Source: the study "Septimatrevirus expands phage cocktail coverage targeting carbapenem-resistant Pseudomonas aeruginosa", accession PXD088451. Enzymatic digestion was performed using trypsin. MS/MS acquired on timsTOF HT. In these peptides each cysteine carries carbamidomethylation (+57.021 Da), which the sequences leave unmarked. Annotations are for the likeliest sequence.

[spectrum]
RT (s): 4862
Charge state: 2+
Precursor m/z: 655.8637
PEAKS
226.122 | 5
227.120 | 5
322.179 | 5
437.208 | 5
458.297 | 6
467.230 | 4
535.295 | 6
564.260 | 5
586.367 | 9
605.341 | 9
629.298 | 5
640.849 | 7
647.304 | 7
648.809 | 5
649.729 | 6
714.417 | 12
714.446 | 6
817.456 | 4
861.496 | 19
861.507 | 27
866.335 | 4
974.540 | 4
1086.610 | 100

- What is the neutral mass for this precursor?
  M = (m/z − 1.00728) × 2 = 1309.713 Da.

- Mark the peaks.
  322.179	b3
535.295	y9-NH3^2+
586.367	y5
714.417	y6
861.496	y7
1086.610	y9

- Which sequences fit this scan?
  [Gln->pyro-Glu]-QIPQFQQGILR [confident]